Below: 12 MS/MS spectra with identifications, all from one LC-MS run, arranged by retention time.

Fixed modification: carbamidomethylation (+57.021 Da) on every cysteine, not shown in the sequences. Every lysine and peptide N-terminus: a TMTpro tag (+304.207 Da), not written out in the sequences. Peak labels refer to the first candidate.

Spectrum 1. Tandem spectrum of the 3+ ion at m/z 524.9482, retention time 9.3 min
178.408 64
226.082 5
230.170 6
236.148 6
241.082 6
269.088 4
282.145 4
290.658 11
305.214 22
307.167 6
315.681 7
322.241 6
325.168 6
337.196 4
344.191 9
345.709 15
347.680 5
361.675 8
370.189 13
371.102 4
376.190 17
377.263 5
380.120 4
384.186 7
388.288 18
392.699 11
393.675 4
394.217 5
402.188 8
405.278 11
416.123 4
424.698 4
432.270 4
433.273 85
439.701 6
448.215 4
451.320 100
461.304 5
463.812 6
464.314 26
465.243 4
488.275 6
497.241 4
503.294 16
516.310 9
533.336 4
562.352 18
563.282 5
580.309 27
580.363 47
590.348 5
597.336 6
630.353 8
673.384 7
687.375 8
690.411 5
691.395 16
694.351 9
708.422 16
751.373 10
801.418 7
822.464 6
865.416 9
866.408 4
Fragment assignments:
- 451.320: y1+
- 580.363: y2+
- 708.422: y3+
- 822.464: y4+
- 433.273: b1+
- 580.309: b2+
- 694.351: b3+
- 751.373: b4+
- 865.416: b5+
- 562.352: y2-H2O+
- 690.411: y3-H2O+
- 691.395: y3-NH3+
- 345.709: y3-H2O++
- 516.310: b2-CH4SO+
- 563.282: b2-NH3+
- 630.353: b3-CH4SO+
- 687.375: b4-CH4SO+
- 801.418: b5-CH4SO+
- 405.278: a1+
- 305.214: whole tag
What it could be:
- QM(ox)NGNQEK: secure
Modifications: oxidation on M2
Monoisotopic mass: 1571.8223 Da
Protein's organism: Homo sapiens

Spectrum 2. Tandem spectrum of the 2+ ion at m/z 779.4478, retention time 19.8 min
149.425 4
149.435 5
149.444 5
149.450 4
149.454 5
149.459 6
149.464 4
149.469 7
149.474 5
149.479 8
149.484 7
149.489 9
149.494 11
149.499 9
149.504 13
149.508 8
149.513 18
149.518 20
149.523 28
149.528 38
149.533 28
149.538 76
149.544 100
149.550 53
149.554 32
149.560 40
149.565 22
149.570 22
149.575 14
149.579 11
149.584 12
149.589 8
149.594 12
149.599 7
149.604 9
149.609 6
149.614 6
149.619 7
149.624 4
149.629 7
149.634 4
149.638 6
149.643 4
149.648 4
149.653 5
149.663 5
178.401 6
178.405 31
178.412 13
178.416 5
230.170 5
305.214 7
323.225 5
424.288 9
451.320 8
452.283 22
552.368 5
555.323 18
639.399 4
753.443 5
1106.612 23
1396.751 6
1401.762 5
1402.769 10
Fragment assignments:
- 451.320: y1+
- 552.368: y2+
- 639.399: y3+
- 753.443: y4+
- 1106.612: y8+
- 452.283: b1+
- 424.288: a1+
- 305.214: whole tag
What it could be:
- FPANANSTK: probable
Modifications: only the fixed ones
Monoisotopic mass: 1556.8808 Da
Protein's organism: Homo sapiens

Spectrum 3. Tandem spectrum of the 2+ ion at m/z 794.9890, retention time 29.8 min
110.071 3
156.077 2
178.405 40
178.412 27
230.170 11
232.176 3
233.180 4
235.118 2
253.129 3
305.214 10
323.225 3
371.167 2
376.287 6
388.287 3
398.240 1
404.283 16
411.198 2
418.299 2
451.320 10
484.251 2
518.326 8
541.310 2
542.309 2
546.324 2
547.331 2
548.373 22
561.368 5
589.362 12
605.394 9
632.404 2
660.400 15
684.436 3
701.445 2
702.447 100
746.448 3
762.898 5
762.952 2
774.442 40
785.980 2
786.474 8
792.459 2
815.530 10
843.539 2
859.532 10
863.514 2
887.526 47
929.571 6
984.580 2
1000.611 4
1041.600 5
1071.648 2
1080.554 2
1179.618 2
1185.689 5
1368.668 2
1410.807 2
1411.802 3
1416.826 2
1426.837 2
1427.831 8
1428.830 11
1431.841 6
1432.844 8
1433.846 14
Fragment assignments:
- 451.320: y1+
- 548.373: y2+
- 605.394: y3+
- 702.447: y4+
- 815.530: y5+
- 929.571: y6+
- 1000.611: y7+
- 1071.648: y8+
- 1185.689: y9+
- 404.283: b1+
- 518.326: b2+
- 589.362: b3+
- 660.400: b4+
- 774.442: b5+
- 887.526: b6+
- 984.580: b7+
- 1041.600: b8+
- 684.436: y4-H2O+
- 376.287: a1+
- 561.368: a3+
- 632.404: a4+
- 746.448: a5+
- 859.532: a6+
- 785.980: precursor-H2O++
- 786.474: precursor-NH3++
- 371.167: int(NAAN)
- 305.214: whole tag
What it could be:
- VNAANLPGPK: secure
Modifications: only the fixed ones
Monoisotopic mass: 1587.9594 Da
Protein's organism: Homo sapiens

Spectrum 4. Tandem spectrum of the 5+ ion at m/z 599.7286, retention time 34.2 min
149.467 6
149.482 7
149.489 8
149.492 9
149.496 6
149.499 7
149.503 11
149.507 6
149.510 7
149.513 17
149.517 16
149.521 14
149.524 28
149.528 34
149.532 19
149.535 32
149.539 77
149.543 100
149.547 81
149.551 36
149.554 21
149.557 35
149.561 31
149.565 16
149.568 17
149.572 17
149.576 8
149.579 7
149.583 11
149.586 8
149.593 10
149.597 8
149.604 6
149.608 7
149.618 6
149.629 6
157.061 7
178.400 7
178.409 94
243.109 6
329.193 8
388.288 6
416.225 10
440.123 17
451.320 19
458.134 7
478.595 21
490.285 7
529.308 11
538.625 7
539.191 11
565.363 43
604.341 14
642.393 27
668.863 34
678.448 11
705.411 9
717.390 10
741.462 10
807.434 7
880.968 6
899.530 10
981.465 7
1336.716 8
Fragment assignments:
- 451.320: y1+
- 565.363: y2+
- 678.448: y3+
- 490.285: b6++
- 604.341: b8++
- 1336.716: b9+
- 668.863: b9++
- 717.390: b10++
- 478.595: b10+++
- 807.434: b12-H2O++
What it could be:
- HVLTSHIDEPPTQNQSDLLNK: probable
Modifications: only the fixed ones
Monoisotopic mass: 2993.6067 Da
Protein's organism: Homo sapiens

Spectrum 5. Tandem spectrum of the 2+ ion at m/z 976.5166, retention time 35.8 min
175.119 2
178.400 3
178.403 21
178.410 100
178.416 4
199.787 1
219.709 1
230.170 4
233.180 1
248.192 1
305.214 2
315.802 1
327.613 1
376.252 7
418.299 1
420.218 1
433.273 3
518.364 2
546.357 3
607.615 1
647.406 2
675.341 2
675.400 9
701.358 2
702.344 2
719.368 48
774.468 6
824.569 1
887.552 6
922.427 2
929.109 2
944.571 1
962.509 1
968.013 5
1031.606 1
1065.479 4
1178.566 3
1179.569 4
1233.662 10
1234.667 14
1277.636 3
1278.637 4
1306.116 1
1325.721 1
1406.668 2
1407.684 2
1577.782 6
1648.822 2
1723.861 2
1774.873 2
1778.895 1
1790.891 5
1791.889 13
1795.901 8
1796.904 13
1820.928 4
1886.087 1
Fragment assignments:
- 175.119: y1+
- 420.218: y4+
- 719.368: y7+
- 1065.479: y11+
- 1178.566: y12+
- 1277.636: y13+
- 1406.668: y14+
- 376.252: b1+
- 433.273: b2+
- 546.357: b3+
- 675.400: b4+
- 774.468: b5+
- 887.552: b6+
- 944.571: b7+
- 1031.606: b8+
- 1233.662: b10+
- 701.358: y7-H2O+
- 702.344: y7-NH3+
- 518.364: a3+
- 647.406: a4+
- 305.214: whole tag
- 1179.569: y12+ isotope
- 1234.667: b10+ isotope
- 1278.637: y13+ isotope
- 1407.684: y14+ isotope
What it could be:
- AGLEVLGSSDPTTSASR: secure
Modifications: only the fixed ones
Monoisotopic mass: 1951.0183 Da
Protein's organism: Homo sapiens

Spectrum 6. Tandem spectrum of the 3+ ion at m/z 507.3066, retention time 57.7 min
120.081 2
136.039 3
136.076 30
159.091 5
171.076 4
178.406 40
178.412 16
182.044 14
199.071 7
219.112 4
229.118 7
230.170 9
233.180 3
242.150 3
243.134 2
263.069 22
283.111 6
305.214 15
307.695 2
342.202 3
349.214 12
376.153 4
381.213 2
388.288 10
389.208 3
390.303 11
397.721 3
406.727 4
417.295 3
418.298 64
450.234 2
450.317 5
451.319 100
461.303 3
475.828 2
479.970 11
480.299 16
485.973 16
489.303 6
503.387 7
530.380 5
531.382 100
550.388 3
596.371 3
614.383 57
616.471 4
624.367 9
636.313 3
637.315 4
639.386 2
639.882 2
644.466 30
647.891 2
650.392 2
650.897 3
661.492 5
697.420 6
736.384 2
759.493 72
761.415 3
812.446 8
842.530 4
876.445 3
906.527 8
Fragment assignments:
- 451.319: y1+
- 614.383: y2+
- 307.695: y2++
- 761.415: y3+
- 381.213: y3++
- 876.445: y4+
- 418.298: b1+
- 531.382: b2+
- 644.466: b3+
- 759.493: b4+
- 906.527: b5+
- 596.371: y2-H2O+
- 697.420: y3-CH4SO+
- 349.214: y3-CH4SO++
- 812.446: y4-CH4SO+
- 842.530: b5-CH4SO+
- 390.303: a1+
- 503.387: a2+
- 616.471: a3+
- 485.973: precursor-CH4SO+++
- 229.118: int(LD)
- 263.069: int(DM(ox))
- 342.202: int(LLD)
- 376.153: int(LDM(ox))
- 136.076: Imm-Y
- 305.214: whole tag
What it could be:
- LLLDM(ox)YK: secure
Modifications: oxidation on M5
Monoisotopic mass: 1518.8977 Da
Protein's organism: Homo sapiens

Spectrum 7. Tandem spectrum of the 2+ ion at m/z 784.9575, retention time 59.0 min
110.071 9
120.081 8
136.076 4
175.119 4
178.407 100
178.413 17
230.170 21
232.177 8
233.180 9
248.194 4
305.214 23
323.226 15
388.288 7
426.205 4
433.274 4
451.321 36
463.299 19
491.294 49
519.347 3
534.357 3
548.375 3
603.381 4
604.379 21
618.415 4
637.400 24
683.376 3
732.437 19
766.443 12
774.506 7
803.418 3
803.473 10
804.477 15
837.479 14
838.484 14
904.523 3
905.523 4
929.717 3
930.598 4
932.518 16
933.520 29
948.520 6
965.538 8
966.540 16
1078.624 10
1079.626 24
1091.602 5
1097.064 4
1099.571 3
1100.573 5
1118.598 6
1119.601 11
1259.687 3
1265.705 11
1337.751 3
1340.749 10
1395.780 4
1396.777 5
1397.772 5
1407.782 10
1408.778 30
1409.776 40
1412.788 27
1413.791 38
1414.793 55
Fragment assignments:
- 451.321: y1+
- 637.400: y2+
- 766.443: y3+
- 837.479: y4+
- 965.538: y5+
- 1078.624: y6+
- 491.294: b1+
- 604.379: b2+
- 732.437: b3+
- 803.473: b4+
- 932.518: b5+
- 1118.598: b6+
- 948.520: y5-NH3+
- 463.299: a1+
- 904.523: a5+
- 305.214: whole tag
- 838.484: y4+ isotope
What it could be:
- WIQAEWK: secure
Modifications: only the fixed ones
Monoisotopic mass: 1567.9008 Da
Protein's organism: Homo sapiens

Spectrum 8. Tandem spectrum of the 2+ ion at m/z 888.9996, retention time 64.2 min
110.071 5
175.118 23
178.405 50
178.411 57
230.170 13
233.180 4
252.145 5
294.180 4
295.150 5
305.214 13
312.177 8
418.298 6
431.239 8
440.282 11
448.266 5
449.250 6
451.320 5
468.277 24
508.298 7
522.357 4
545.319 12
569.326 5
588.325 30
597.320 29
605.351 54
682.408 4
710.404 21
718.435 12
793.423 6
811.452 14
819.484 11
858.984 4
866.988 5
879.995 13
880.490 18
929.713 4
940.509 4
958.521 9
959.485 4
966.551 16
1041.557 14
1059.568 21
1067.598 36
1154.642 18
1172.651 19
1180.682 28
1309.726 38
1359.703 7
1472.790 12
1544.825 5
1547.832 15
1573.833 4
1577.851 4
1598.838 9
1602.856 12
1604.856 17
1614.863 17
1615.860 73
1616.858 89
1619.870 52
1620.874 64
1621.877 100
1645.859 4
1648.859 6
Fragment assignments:
- 175.118: y1+
- 312.177: y2+
- 508.298: y4+
- 605.351: y5+
- 718.435: y6+
- 819.484: y7+
- 966.551: y8+
- 1067.598: y9+
- 1180.682: y10+
- 1309.726: y11+
- 468.277: b1+
- 597.320: b2+
- 710.404: b3+
- 811.452: b4+
- 958.521: b5+
- 1059.568: b6+
- 1172.651: b7+
- 295.150: y2-NH3+
- 588.325: y5-NH3+
- 940.509: b5-H2O+
- 1041.557: b6-H2O+
- 1154.642: b7-H2O+
- 440.282: a1+
- 569.326: a2+
- 682.408: a3+
- 879.995: precursor-H2O++
- 880.490: precursor-NH3++
- 294.180: int(PPV)
- 431.239: int(PPVH)
- 110.071: Imm-H
- 305.214: whole tag
What it could be:
- YEITFTLPPVHR: secure
Modifications: only the fixed ones
Monoisotopic mass: 1775.9895 Da
Protein's organism: Homo sapiens

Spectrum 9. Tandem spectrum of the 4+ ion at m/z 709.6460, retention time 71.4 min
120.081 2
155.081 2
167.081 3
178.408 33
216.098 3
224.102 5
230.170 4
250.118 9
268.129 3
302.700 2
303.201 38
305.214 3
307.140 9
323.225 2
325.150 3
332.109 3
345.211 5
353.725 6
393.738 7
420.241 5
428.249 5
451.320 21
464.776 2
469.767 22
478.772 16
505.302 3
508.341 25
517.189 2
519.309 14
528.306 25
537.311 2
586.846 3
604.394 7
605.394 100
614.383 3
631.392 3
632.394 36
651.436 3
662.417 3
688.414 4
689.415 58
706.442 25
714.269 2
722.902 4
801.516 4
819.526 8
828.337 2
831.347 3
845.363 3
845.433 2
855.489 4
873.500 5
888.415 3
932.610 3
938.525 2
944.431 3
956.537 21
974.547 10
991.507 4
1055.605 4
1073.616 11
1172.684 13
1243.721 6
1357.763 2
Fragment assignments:
- 451.320: y1+
- 508.341: y2+
- 605.394: y3+
- 303.201: y3++
- 706.442: y4+
- 353.725: y4++
- 819.526: y5+
- 932.610: y6+
- 420.241: b1+
- 519.309: b2+
- 632.394: b3+
- 689.415: b4+
- 873.500: b6+
- 974.547: b7+
- 1073.616: b8+
- 1172.684: b9+
- 1243.721: b10+
- 1357.763: b11+
- 345.211: y4-NH3++
- 801.516: y5-H2O+
- 614.383: b3-H2O+
- 855.489: b6-H2O+
- 956.537: b7-H2O+
- 1055.605: b8-H2O+
- 604.394: a3+
- 155.081: int(GP)
- 216.098: int(SQ)
- 332.109: int(SDE)
- 305.214: whole tag
What it could be:
- DVLGPSTVVANSDESQLLTPGK: secure
Modifications: only the fixed ones
Monoisotopic mass: 2834.5522 Da
Protein's organism: Homo sapiens

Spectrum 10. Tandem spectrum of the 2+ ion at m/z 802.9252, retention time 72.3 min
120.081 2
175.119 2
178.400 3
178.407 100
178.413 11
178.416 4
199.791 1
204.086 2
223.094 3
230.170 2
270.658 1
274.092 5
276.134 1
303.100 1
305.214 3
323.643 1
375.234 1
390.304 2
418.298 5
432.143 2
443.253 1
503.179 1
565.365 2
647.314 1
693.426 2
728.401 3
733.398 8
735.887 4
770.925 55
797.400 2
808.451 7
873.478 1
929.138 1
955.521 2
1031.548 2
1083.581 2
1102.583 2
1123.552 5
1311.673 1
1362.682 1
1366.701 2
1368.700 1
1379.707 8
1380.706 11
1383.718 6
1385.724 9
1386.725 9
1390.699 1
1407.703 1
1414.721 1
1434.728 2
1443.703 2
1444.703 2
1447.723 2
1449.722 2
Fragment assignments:
- 175.119: y1+
- 375.234: y3+
- 797.400: y6+
- 418.298: b1+
- 565.365: b2+
- 693.426: b3+
- 808.451: b4+
- 955.521: b5+
- 1083.581: b6+
- 733.398: y6-CH4SO+
- 1123.552: y9-CH4SO+
- 390.304: a1+
- 770.925: precursor-CH4SO++
- 120.081: Imm-F
- 305.214: whole tag
What it could be:
- LFQDFQM(ox)LSR: probable
Modifications: oxidation on M7
Monoisotopic mass: 1603.8353 Da
Protein's organism: Homo sapiens

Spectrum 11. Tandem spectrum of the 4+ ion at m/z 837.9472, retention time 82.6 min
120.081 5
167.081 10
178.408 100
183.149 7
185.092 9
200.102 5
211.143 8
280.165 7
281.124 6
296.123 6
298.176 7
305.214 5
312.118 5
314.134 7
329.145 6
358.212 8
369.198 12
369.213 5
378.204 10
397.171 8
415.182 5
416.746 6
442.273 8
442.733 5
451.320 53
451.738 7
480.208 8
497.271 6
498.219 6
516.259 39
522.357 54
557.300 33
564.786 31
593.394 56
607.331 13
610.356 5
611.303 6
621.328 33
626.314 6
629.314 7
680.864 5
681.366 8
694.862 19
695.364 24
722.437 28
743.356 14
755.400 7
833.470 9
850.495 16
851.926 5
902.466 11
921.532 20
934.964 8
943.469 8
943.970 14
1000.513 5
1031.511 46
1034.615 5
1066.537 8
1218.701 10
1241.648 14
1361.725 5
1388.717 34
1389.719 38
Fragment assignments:
- 451.320: y1+
- 522.357: y2+
- 593.394: y3+
- 722.437: y4+
- 850.495: y5+
- 921.532: y6+
- 1034.615: y7+
- 1218.701: y9+
- 442.273: b1+
- 557.300: b2+
- 755.400: b4+
- 378.204: b4++
- 902.466: b5+
- 451.738: b5++
- 1031.511: b6+
- 516.259: b6++
- 564.786: b7++
- 1241.648: b8+
- 621.328: b8++
- 1388.717: b9+
- 694.862: b9++
- 833.470: y5-NH3+
- 416.746: y5-H2O++
- 369.198: b4-H2O++
- 442.733: b5-H2O++
- 943.469: b14-H2O++
- 167.081: int(PS-H2O)
- 183.149: int(PL-CO)
- 185.092: int(PS)
- 200.102: int(AQ)
- 211.143: int(PL)
- 280.165: int(PSL-H2O)
- 296.123: int(DPT-H2O)
- 298.176: int(PSL)
- 314.134: int(DPT)
- 329.145: int(AQE)
- 358.212: int(PLF)
- 369.213: int(PSLA)
- 415.182: int(PSET)
- 497.271: int(PSLAQ)
- 626.314: int(PSLAQE)
- 629.314: int(PSETTL)
- 120.081: Imm-F
- 305.214: whole tag
- 695.364: b9++ isotope
- 943.970: b14-H2O++ isotope
- 1389.719: b9+ isotope
What it could be:
- HDPTFEPLFPSETTLNPSLAQEAAK: secure
Modifications: only the fixed ones
Monoisotopic mass: 3347.7535 Da
Protein's organism: Homo sapiens

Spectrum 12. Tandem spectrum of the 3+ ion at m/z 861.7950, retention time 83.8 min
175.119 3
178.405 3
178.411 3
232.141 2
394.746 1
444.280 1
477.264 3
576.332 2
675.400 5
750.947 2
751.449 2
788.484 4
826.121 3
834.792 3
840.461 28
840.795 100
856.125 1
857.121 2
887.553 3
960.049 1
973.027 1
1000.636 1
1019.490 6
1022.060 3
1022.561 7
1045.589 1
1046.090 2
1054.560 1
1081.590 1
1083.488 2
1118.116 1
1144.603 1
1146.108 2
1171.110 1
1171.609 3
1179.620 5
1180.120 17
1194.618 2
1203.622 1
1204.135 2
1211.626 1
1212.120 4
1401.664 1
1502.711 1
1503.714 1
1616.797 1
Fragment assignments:
- 175.119: y1+
- 1083.488: y10+
- 477.264: b2+
- 576.332: b3+
- 675.400: b4+
- 788.484: b5+
- 887.553: b6+
- 1000.636: b7+
- 750.947: b11++
- 1019.490: y10-CH4SO+
- 840.461: precursor-CH4SO+++
- 856.125: precursor-NH3+++
- 751.449: b11++ isotope
What it could be:
- GDVVIVLTGWRPGSGFTNTM(ox)R: probable
Modifications: oxidation on M20
Monoisotopic mass: 2582.3600 Da
Protein's organism: Homo sapiens

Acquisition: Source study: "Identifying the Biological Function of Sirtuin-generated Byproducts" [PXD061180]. Origin (species): Homo sapiens. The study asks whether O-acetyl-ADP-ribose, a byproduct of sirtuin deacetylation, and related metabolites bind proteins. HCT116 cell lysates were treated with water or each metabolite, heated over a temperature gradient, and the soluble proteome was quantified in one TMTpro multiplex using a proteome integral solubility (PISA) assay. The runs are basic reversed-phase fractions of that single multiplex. Experimental condition: strain: HCT116; material: cell lysate; extract: soluble fraction after 48-58 °C heat gradient; multiplexed treatments: water control, O-acetyl-ADP-ribose, ADP-ribose, nicotinamide, NAD, AMP (1 mM each). The sample was digested using trypsin. Acquired on Orbitrap Fusion Lumos with HCD.